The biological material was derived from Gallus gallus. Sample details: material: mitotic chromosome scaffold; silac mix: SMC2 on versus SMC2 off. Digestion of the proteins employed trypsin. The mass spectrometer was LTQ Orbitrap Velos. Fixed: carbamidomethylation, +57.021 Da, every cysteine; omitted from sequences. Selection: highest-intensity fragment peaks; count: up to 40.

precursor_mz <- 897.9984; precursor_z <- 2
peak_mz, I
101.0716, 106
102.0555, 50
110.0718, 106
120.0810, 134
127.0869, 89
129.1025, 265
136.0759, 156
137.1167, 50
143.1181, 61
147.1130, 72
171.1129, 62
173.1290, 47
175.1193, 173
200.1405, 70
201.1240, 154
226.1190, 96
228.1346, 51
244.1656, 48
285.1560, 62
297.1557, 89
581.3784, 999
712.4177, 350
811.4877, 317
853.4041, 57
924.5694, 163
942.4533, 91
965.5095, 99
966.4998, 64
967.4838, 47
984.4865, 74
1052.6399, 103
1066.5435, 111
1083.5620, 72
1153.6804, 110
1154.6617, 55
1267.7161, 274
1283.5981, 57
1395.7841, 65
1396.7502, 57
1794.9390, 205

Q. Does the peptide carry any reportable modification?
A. Negative.

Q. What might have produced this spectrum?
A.
- LGTQQNTQIVMPPLVR (99%)

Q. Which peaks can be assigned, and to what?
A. 175.1193 is y1; 581.3784 is y5; 712.4177 is y6; 811.4877 is y7; 924.5694 is y8; 1052.6399 is y9; 1153.6804 is y10; 1267.7161 is y11; 1395.7841 is y12; 171.1129 is b2; 966.4998 is b9-H2O; 967.4838 is b9-NH3; 1066.5435 is b10-NH3; 143.1181 is a2; 244.1656 is a3; 101.0716 is immonium Q

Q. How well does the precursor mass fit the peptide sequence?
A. The calculated value is m/z 897.9984, and the resulting error is 0.0 ppm.

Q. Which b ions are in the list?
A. b2.

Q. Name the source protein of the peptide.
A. GATA zinc finger domain containing 2A (GATAD2A, A0A1D5PFQ6), residues 231 to 246; the same sequence is also encoded elsewhere (other genes: 1).

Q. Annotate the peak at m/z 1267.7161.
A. That peak, m/z 1267.7161, is y11: the last 11 residues (NTQIVMPPLVR), charge 1+.